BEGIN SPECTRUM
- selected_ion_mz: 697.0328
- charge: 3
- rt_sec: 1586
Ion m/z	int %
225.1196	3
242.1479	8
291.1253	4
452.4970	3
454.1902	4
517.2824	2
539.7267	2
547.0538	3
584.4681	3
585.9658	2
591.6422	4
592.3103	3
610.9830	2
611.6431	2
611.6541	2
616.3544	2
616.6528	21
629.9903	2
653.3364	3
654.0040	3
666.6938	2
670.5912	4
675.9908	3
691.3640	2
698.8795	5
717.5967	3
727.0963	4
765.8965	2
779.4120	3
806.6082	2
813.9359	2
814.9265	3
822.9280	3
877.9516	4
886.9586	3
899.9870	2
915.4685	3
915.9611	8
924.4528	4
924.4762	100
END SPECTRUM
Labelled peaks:
- y3, 291.1253
- y4, 454.1902
- y16++, 924.4762
- b2, 242.1479
- b15++, 899.9870
- y16-H2O++, 915.4685
- y16-NH3++, 915.9611
- b2-NH3, 225.1196
- prec-NH3+++, 691.3640
Hits:
1. IQPQANTSLHRILYYSQG, low

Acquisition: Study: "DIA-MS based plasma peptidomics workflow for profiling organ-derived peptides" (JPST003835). The sample is from Mus musculus. The sample: material: kidney; extract: endogenous peptide extract. Digestion enzyme: none used. The spectra were recorded on timsTOF HT.